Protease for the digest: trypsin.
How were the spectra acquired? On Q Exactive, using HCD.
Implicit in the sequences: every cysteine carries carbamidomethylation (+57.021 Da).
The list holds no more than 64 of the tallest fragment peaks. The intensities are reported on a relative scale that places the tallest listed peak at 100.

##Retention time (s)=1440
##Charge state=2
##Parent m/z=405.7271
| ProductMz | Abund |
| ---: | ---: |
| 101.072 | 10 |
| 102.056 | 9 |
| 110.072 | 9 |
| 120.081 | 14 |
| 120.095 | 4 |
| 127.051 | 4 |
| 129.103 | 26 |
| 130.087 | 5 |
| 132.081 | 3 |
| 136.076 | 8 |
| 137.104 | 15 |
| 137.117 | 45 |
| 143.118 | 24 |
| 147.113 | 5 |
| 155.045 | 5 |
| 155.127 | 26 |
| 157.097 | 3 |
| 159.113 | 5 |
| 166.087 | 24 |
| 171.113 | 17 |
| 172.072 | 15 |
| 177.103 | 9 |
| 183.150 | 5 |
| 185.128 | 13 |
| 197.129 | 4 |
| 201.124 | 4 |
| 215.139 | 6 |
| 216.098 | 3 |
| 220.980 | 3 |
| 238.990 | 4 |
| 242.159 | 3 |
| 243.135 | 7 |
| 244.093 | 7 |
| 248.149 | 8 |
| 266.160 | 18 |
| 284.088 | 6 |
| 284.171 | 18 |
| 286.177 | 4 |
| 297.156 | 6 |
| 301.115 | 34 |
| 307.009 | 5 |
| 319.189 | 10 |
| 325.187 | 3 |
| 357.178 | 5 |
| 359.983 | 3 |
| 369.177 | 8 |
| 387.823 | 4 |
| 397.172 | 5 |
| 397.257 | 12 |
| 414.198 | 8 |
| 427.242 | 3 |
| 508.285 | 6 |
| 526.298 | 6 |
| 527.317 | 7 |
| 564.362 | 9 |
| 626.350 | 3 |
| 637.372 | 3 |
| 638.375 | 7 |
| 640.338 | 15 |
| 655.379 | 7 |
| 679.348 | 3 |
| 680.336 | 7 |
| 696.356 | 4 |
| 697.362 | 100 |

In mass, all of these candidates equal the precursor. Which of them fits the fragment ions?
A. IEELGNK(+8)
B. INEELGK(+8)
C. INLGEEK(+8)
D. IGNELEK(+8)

The answer is IGNELEK(+8), option D. b and y ions matched: 3 for A, 3 for B, 3 for C and 8 for D.

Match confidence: firm, 99%
Peak labels:
155.127,y(1)
284.171,y(2)
397.257,y(3)
526.298,y(4)
640.338,y(5)
697.362,y(6)
171.113,b(2)
414.198,b(4)
137.117,y(1)-H2O
266.160,y(2)-H2O
508.285,y(4)-H2O
679.348,y(6)-H2O
680.336,y(6)-NH3
397.172,b(4)-NH3
143.118,a(2)
301.115,int(GNE)
357.178,int(NEL)
102.056,E immonium